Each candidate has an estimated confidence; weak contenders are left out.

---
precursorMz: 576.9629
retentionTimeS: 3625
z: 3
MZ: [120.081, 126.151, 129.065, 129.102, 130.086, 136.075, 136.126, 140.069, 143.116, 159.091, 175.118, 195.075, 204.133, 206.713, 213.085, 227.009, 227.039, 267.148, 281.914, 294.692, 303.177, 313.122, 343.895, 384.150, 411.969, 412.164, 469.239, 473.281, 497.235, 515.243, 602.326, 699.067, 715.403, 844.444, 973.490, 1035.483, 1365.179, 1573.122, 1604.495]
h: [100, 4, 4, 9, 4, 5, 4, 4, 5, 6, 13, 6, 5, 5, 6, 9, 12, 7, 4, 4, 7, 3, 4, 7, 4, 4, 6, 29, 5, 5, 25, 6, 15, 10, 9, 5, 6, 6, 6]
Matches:
#1 ETNGLLQEELEGLQR	99%
Calculated mass: 1727.8690 Da
Mass error: -1.2 ppm
Protein: Mitotic spindle assembly checkpoint protein MAD1 (MAD1L1, Q9Y6D9)
Position in protein: 274-288
Peaks accounted for: y1+ at 175.118; b2-H2O+ at 213.085; y2+ at 303.177; b4-H2O+ at 384.150; y4+ at 473.281; b5-H2O+ at 497.235; b5+ at 515.243; y5+ at 602.326; y6+ at 715.403; y7+ at 844.444; y8+ at 973.490

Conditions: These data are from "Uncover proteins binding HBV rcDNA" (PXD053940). The sample was taken from Homo sapiens. The sample: strain: HepG2-NTCP-K7; material: cell extract; time: 5 min; extract: streptavidin bead pull-down, urea elution. enzyme=trypsin. Run on Orbitrap Exploris 480, fragmented with HCD.